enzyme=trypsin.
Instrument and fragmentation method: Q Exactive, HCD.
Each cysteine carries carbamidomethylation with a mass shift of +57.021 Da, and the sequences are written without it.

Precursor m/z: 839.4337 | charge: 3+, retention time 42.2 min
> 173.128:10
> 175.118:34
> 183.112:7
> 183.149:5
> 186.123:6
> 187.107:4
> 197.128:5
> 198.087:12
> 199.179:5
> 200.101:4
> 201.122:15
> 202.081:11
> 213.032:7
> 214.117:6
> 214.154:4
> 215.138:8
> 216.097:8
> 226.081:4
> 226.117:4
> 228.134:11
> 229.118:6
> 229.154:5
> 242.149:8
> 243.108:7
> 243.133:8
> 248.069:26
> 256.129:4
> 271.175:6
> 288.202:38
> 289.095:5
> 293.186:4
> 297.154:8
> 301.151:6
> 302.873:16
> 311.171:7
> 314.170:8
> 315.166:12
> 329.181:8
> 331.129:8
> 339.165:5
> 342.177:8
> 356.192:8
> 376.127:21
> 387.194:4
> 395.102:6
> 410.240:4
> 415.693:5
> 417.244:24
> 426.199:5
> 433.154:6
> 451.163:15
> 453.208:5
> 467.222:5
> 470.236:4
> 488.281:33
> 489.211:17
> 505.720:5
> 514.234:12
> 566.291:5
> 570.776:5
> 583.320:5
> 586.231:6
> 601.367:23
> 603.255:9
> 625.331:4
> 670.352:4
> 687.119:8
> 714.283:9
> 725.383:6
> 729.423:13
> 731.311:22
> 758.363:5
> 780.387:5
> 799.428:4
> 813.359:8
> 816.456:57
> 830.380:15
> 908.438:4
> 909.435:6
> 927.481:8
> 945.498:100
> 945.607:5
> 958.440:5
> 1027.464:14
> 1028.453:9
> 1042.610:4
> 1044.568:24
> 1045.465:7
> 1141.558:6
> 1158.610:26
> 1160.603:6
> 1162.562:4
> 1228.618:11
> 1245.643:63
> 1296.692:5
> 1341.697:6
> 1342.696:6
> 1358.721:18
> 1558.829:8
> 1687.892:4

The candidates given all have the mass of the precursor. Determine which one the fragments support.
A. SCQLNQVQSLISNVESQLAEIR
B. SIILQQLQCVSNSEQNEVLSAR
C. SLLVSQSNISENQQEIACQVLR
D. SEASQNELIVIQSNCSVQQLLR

SCQLNQVQSLISNVESQLAEIR, labeled A. Matched b and y ion counts: 21 for A, 2 for B, 4 for C and 2 for D.

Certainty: confident, 99%
Fragment ions:
  175.118 y(1)+
  288.202 y(2)+
  417.244 y(3)+
  488.281 y(4)+
  601.367 y(5)+
  729.423 y(6)+
  816.456 y(7)+
  945.498 y(8)+
  1044.568 y(9)+
  1158.610 y(10)+
  1245.643 y(11)+
  1358.721 y(12)+
  1558.829 y(14)+
  248.069 b(2)+
  376.127 b(3)+
  489.211 b(4)+
  603.255 b(5)+
  731.311 b(6)+
  830.380 b(7)+
  958.440 b(8)+
  1045.465 b(9)+
  271.175 y(2)-NH3+
  799.428 y(7)-NH3+
  927.481 y(8)-H2O+
  1228.618 y(11)-NH3+
  1341.697 y(12)-NH3+
  586.231 b(5)-NH3+
  714.283 b(6)-NH3+
  813.359 b(7)-NH3+
  1027.464 b(9)-H2O+
  173.128 SL-CO internal
  183.112 SL-H2O internal
  186.123 NV-CO internal
  198.087 QS-H2O internal
  201.122 SL internal
  202.081 SN internal
  214.117 NV internal
  214.154 QL-CO internal
  215.138 EI-CO internal
  216.097 QS internal
  228.134 LN internal
  229.118 VE internal
  242.149 QL internal
  243.108 NQ internal
  243.133 EI internal
  289.095 CQ internal
  297.154 VQS-H2O internal
  301.151 SNV internal
  311.171 QSL-H2O internal
  314.170 LAE internal
  315.166 VQS internal
  329.181 QSL internal
  342.177 NQV internal
  356.192 QLN internal
  470.236 NQVQ internal
  1342.696 y(12)-NH3+ isotope